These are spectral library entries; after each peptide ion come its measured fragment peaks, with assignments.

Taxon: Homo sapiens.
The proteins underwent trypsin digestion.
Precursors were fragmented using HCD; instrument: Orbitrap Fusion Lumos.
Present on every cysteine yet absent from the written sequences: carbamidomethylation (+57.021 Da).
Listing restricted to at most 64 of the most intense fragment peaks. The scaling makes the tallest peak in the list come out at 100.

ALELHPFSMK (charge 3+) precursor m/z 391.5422
110.071 100 H immonium
120.081 37 F immonium
129.102 37 y1-H2O
130.086 34 y1-NH3
136.076 7
138.066 4
141.103 6
147.113 53 y1
149.023 13
157.134 91 a2
158.093 4
166.061 8
169.098 8
170.060 12
175.119 21
183.149 9
185.128 16 b2
197.128 11
199.181 24
201.124 5
211.145 4
215.139 31 internal LE-CO
217.134 13 internal PF-CO
223.156 8 internal LH-CO
227.176 5
234.125 6
235.117 6 internal HP
243.134 13 internal LE
244.165 7
245.129 13 internal PF
251.151 17 internal LH
260.198 5
268.166 4
272.172 10
278.152 6 y2
278.186 24
280.112 5
288.205 7
294.182 5
305.160 6 y5(2+)
314.151 6 internal PFS-H2O
332.160 23 internal PFS
334.187 7
362.183 17 internal ELH-H2O
364.180 6
365.184 22 y3
373.686 12 y6(2+)
380.193 19 internal ELH
387.270 12
458.307 26
463.203 6 internal PFSM
465.284 5
474.268 6
485.748 5 y8-H2O(2+)
493.278 4 internal LELH
512.255 15 y4
538.340 5
555.361 46
591.298 4 y5-H2O
609.307 66 y5
675.331 5
693.340 6
728.358 9 y6-H2O
746.368 6 y6
Probability correct: 99%